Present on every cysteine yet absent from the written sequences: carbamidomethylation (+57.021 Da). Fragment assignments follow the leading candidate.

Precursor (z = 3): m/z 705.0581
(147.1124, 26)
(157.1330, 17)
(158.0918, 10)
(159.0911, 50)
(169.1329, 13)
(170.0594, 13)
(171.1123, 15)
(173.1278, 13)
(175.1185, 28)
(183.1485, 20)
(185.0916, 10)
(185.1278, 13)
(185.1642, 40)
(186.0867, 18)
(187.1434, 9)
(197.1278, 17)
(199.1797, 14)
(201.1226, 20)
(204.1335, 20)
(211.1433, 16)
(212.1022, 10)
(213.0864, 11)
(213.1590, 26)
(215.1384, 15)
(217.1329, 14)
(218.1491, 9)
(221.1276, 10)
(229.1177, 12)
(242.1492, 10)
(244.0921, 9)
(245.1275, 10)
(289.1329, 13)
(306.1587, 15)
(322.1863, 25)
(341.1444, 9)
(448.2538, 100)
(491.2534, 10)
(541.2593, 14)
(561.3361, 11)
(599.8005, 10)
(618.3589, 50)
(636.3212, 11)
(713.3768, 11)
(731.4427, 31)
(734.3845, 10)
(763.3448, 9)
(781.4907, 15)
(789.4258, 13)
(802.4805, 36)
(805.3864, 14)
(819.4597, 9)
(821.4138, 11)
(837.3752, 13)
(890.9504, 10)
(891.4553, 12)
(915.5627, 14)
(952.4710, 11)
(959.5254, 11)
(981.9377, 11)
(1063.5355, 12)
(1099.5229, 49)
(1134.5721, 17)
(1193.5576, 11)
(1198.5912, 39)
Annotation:
ion	m/z
y1	147.11
y2	204.13
y4	448.25
y5	561.34
y6	618.36
y7	731.44
y8	802.48
y9	915.56
b10	1099.52
b11	1198.59
b11 2+	599.80
b9-H2O	952.47
b10-H2O 2+	541.26
internal ALG	242.15
internal PNE	341.14
Assignment: KLPNEASETEVIALGLPFGK
Est. probability: 0.90
Mods: none | Formula: C96H157N23O30 | Calculated mass: 2112.1467 Da | Share of listed intensity explained: 37% | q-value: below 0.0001 | Source protein: Polypyrimidine tract binding protein 2b (PTBP2, A0A671X158) | Location: 49-68 | Organism: Sparus aurata | Precursor neutral mass: 2112.152 Da
Looks chimeric with: WFNGQPIHAELSPVTDFR [z=3] - y1 175.12, y2 322.19, y6 734.38, y7 821.41, y9 1063.54, y10 1134.57

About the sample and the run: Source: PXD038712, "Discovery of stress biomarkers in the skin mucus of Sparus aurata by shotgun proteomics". Biological source: Sparus aurata. Conditions of this sample: material: skin mucus; treatment: hypoxia. Proteolysis: trypsin. Acquisition was done on Q Exactive.